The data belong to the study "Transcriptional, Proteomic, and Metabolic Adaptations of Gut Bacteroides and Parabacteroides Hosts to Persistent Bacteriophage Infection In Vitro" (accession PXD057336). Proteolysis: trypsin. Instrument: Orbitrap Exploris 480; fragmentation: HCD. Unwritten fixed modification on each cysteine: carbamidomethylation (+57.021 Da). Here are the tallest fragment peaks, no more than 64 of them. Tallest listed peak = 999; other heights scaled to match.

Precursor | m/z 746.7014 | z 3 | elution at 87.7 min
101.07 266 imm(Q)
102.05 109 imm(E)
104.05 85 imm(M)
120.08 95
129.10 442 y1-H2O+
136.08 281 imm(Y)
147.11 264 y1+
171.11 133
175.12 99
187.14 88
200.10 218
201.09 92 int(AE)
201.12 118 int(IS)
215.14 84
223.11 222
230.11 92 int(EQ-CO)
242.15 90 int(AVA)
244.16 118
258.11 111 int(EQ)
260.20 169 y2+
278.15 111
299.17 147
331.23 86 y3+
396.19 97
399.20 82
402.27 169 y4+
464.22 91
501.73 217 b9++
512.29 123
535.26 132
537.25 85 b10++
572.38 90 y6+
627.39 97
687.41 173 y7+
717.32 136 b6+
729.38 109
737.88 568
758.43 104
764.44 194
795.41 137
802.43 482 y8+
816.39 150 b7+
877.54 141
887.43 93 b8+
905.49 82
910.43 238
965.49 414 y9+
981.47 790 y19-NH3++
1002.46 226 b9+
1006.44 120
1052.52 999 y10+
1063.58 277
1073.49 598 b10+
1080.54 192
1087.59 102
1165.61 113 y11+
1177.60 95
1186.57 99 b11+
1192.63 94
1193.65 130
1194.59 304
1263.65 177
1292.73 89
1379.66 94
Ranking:
1) MKAEEQVADAISYDDAVAALK - 99%
PTMs: none; Monoisotopic mass: 2237.0886 Da; Matched intensity: 58%; Source protein: DUF4251 domain-containing protein (DWX27_19360, A0A415A0K7); Location: 44-64; Organism: Bacteroides intestinalis; Observed mass: 2237.082 Da; Order not shown by the fragments: M1-Q6, A16-V17
Probably co-isolated: IGQNVADFLAADMK/2 at m/z 746.88, with b2+ 171.11, y2+ 278.15, b3+ 299.17, y4+ 464.22, b5+ 512.29, y5+ 535.26, y7+ 795.41, y8+ 910.43, y10+ 1080.54, y13+ 1379.66